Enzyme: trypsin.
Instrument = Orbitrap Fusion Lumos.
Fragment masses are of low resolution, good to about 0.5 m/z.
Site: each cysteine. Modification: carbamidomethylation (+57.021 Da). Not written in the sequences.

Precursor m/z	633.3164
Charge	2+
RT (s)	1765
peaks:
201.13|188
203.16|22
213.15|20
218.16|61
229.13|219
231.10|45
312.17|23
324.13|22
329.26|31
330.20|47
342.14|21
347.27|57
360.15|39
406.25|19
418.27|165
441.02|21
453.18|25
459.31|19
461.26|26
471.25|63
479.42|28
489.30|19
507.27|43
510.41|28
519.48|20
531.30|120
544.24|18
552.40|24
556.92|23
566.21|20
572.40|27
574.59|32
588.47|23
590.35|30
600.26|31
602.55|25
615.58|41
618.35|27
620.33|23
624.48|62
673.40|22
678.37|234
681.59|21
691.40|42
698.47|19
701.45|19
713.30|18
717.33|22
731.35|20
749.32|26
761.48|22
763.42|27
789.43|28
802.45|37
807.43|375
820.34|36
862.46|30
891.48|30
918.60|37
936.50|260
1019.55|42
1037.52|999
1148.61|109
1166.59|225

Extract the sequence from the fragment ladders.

Since the precursor at m/z 633.3164 has charge 2+, its neutral mass is 1264.618 Da.

y series from the C-terminal end, starting value H2O + H+ (19.018):
y2 218.16: +199.14 = a gap that may be A + K/Q (this step gives no order)
y3 347.27: +129.11 = E
y4 418.27: +71.00 = A
y5 531.30: +113.03 = L/I
y6 678.37: +147.07 = F
y7 807.43: +129.06 = E
y8 936.50: +129.07 = E
y9 1037.52: +101.02 = T
y10 1166.59: +129.07 = E
From the final y ion to the full peptide (MH+): 99.04 = V

From a start of one proton (1.007), the b ions read from the N-terminal end:
b2 229.13: +228.12 = a gap that may be D + L/I, or E + V, or M + P, or N + N (this step gives no order)
b4 459.31: +230.18 = a gap that may be D + D, or E + T, or M + V (this step gives no order)

What the steps support is VETEEFLAE<199.14>; they leave the rest open. L = Leu or Ile.

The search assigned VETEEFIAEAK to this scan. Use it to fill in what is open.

199.14 Da is AK, whose residues add up to 199.132.
Whole peptide: calculated 1264.619 Da, measured 1264.618.

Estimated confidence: 0.99
Explained peaks:
- 201.13: a2 or y2-NH3
- 218.16: y2
- 229.13: b2
- 312.17: b3-H2O
- 329.26: y3-H2O
- 347.27: y3
- 418.27: y4
- 459.31: b4
- 531.30: y5
- 678.37: y6
- 717.33: b6-H2O
- 789.43: y7-H2O
- 807.43: y7
- 891.48: a8
- 936.50: y8
- 1019.55: y9-H2O
- 1037.52: y9
- 1148.61: y10-H2O
- 1166.59: y10